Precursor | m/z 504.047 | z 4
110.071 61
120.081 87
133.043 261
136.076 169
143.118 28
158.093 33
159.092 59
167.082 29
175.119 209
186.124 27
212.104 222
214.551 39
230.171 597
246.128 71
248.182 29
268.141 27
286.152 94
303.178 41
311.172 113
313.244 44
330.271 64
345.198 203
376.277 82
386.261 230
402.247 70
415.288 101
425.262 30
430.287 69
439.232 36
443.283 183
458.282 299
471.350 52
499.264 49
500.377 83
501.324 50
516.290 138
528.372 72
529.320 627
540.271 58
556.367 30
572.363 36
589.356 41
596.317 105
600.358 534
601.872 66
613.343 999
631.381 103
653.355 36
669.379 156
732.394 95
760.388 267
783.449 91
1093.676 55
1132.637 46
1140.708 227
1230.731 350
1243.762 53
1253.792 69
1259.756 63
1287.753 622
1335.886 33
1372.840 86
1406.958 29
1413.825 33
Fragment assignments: 175.119 [y1 +R]; 303.178 [y2 +Q]; 402.247 [y3 +V]; 516.290 [y4 +N]; 613.343 [y5 +P]; 783.449 [y7 +GL]; 1140.708 [y8 +K(+229.16)]; 1253.792 [y9 +I]; 1413.825 [y10 +C(+57.02)]; 345.198 [b1 +(+229.16)-D]; 458.282 [b2 +L]; 529.320 [b3 +A]; 600.358 [b4 +A]; 760.388 [b5 +C(+57.02)]; 1230.731 [b7 +IK(+229.16)]; 1287.753 [b8 +G]; 158.093 [y1-NH3]; 286.152 [y2-NH3]; 499.264 [y4-NH3]; 596.317 [y5-NH3]; 430.287 [a2]; 501.324 [a3]; 572.363 [a4]; 732.394 [a5]; 1259.756 [a8]; 212.104 [internal-PN]; 311.172 [internal-PNV]; 415.288 [internal-K(+229.16)G]; 439.232 [internal-PNVQ]; 471.350 [internal-IK(+229.16)]; 528.372 [internal-IK(+229.16)G]; 631.381 [internal-C(+57.02)IK(+229.16)]; 133.043 [immonium C(cam)]; 230.171 [intact tag]
ID: (+229.16)-DLAAC(+57.02)IK(+229.16)GLPNVQR
Posterior probability: 99%
Monoisotopic mass: 2012.1607 Da | Matched intensity: 77% | Backbone bonds with an ion: 13 of 13 | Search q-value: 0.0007 | Species: Homo sapiens | Precursor neutral mass: 2012.159 Da | Residues whose order the peaks leave open: none

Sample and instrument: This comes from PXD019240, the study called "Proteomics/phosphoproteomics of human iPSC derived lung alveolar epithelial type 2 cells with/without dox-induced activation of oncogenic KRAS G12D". The sample originates from Homo sapiens. Conditions of this sample: strain: iPSC line with NKX2-1 GFP and SFTPC tdTomato reporters; material: iPSC-derived alveolar epithelial type 2 cells; genotype: doxycycline-inducible KRAS G12D in AAVS1; extract: whole proteome; tmt mix: doxycycline vs vehicle. Enzymatic digestion was performed using trypsin. Acquisition instrument: Q Exactive HF-X. Peaks come from MaxQuant's processed lists, in which most multiply charged fragments are given as 1+.